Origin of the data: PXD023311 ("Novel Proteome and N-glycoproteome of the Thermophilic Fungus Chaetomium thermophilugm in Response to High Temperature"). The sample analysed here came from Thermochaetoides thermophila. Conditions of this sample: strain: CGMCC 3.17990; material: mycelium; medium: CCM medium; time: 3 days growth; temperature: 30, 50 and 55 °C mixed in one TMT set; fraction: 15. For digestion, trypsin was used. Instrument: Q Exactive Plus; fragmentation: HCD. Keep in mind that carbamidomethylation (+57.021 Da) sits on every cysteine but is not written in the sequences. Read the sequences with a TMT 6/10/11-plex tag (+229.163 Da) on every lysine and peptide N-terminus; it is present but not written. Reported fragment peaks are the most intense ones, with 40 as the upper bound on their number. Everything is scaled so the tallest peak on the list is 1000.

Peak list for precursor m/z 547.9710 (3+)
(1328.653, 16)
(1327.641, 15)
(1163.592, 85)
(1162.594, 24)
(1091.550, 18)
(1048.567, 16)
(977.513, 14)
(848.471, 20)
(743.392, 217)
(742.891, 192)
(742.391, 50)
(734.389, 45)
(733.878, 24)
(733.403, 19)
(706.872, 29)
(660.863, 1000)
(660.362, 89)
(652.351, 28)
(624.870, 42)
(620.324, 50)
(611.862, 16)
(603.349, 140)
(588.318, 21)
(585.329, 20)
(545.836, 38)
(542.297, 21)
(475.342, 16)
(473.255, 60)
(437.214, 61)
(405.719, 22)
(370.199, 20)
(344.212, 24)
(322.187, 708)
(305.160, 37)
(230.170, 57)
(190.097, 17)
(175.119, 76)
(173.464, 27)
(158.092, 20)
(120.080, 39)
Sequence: NEFIKDDFR (confidence 99%)
Formula: C69[13C]8H118N16[15N]2O21 | Calculated mass: 1640.8928 Da | Precursor mass error: -1.0 ppm | Cleavages seen: 8 of 8 | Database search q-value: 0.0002 | Protein match: Carboxylic ester hydrolase (CTHT_0020750, G0S3E7) | Organism: Chaetomium thermophilum | Precursor neutral mass: 1640.891 Da
Assignments: 120.080 [immonium F] | 158.092 [y1-NH3] | 175.119 [y1] | 230.170 [whole tag] | 305.160 [y2-NH3] | 322.187 [y2] | 344.212 [b1] | 437.214 [y3] | 473.255 [b2] | 542.297 [p-NH3 3+] | 545.836 [b5 2+] | 585.329 [y7 2+] | 588.318 [internal KDD] | 603.349 [b6 2+] | 620.324 [b3] | 652.351 [b7-NH3 2+] | 660.863 [b7 2+] | 733.403 [b4]